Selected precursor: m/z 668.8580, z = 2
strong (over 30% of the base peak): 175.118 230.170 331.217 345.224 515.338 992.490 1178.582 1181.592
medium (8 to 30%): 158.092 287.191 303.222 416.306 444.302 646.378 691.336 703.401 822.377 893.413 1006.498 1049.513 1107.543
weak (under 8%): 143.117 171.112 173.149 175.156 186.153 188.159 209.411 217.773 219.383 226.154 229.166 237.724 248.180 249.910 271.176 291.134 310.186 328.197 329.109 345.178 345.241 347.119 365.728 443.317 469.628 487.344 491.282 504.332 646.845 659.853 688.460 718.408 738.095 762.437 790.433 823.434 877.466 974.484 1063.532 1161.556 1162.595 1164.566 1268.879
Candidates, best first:
1. (tmt)-TIAMGSSDGLR, almost certain
Bonds covered: 10 of 10
Peak labels: {"175.118": "y1", "345.224": "y3", "691.336": "y7", "822.377": "y8", "893.413": "y9", "1006.498": "y10", "331.217": "b1", "444.302": "b2", "515.338": "b3", "646.378": "b4", "703.401": "b5", "790.433": "b6", "877.466": "b7", "992.490": "b8", "1049.513": "b9", "1162.595": "b10", "158.092": "y1-NH3", "271.176": "y2-NH3", "328.197": "y3-NH3", "974.484": "b8-H2O", "303.222": "a1", "416.306": "a2", "487.344": "a3", "762.437": "a6", "659.853": "precursor-H2O++", "143.117": "internal-GL-CO", "171.112": "internal-GL", "347.119": "internal-GSSD", "230.170": "whole tag"}

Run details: The digesting enzyme was trypsin. Instrument used: Orbitrap Fusion Lumos.